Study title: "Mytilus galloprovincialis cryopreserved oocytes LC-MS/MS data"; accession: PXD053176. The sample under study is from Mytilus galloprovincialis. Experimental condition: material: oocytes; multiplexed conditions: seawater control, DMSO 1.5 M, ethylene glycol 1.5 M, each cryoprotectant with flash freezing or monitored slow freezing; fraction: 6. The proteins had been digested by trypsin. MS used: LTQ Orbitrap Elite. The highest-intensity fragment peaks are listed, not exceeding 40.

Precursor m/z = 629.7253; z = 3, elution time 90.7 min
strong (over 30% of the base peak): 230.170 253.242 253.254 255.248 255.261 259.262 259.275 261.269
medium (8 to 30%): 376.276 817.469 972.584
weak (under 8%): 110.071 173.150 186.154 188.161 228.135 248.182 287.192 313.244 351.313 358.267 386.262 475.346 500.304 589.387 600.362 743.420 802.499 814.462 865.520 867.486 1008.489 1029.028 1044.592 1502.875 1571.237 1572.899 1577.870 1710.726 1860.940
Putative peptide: (+229.16)-GVNK(+229.16)DINVNVK(+229.16) (0.90)
Modified residues: a TMT 6/10/11-plex tag on the N-terminus, a TMT 6/10/11-plex tag on K4 and a TMT 6/10/11-plex tag on K11; Formula: C75[13C]12H150N19[15N]3O23; Calculated monoisotopic mass: 1886.1558 Da; Matched intensity: 17%; Backbone bonds with an ion: 9 of 10; Protein match: DnaJ homolog subfamily A member 3 (MGAL_10B015214, A0A8B6CJH6); Protein positions: 227-237; Organism: Mytilus galloprovincialis
Annotated peaks: [(230.170, "whole tag"), (972.584, "b5"), (376.276, "y1"), (589.387, "y3"), (287.192, "b1"), (475.346, "y2"), (600.362, "b7++"), (358.267, "a2"), (386.262, "b2"), (802.499, "y5"), (500.304, "b3")]